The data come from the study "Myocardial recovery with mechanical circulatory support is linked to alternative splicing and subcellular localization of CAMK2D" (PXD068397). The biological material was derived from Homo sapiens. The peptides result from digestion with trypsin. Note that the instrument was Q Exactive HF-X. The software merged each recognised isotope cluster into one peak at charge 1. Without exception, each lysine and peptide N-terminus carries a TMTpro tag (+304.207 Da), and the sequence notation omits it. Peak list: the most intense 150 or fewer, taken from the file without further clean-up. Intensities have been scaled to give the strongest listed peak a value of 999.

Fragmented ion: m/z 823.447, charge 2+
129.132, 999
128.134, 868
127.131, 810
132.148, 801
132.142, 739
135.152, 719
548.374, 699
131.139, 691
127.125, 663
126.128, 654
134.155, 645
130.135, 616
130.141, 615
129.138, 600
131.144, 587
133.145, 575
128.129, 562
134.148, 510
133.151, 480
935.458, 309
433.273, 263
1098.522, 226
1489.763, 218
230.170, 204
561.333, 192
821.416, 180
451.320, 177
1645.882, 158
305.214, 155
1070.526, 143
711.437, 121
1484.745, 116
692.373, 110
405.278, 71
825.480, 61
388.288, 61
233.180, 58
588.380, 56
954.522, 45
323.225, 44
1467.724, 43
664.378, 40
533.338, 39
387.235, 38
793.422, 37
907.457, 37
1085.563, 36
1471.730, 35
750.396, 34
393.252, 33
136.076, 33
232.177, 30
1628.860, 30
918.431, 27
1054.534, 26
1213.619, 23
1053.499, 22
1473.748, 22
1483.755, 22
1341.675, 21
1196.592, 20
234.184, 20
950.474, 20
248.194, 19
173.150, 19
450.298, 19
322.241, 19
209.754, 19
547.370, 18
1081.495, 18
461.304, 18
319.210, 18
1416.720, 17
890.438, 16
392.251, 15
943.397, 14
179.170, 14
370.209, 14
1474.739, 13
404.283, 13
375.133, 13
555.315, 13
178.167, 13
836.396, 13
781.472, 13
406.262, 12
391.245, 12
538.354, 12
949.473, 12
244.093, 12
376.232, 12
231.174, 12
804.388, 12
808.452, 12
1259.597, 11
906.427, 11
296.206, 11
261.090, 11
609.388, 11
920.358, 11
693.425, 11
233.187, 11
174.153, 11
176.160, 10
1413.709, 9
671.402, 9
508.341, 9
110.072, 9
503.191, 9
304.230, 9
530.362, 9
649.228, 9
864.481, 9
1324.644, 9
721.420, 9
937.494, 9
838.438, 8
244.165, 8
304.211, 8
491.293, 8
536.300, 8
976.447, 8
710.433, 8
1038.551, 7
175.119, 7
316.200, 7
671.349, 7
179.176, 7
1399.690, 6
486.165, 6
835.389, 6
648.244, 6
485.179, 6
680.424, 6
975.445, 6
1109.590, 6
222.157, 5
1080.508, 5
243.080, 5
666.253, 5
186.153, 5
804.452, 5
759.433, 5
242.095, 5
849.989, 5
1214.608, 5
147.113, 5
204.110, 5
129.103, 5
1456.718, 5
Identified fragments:
451.320	y1
548.374	y2
711.437	y3
825.480	y4
954.522	y5
1085.563	y6
1213.619	y7
433.273	b1
561.333	b2
692.373	b3
821.416	b4
935.458	b5
1098.522	b6
530.362	y2-H2O
693.425	y3-H2O
808.452	y4-NH3
937.494	y5-NH3
1196.592	y7-NH3
804.388	b4-NH3
918.431	b5-NH3
1080.508	b6-H2O
1081.495	b6-NH3
405.278	a1
533.338	a2
664.378	a3
793.422	a4
1070.526	a6
1645.882	parent
243.080	int ME-H2O
244.093	int EN
261.090	int ME
375.133	int MEN
503.191	int QMEN
136.076	immonium Y
305.214	tag ion
126.128	reporter
127.125	reporter
127.131	reporter
128.129	reporter
128.134	reporter
129.132	reporter
129.138	reporter
130.135	reporter
130.141	reporter
131.139	reporter
131.144	reporter
132.142	reporter
132.148	reporter
133.145	reporter
133.151	reporter
134.148	reporter
134.155	reporter
135.152	reporter
ID: QQMENYPK
ID confidence: 0.99
Also possible: -
Elemental formula: C60[13C]14H118N14[15N]4O21S
Explained intensity: 89%
Cleavages seen: 7 of 7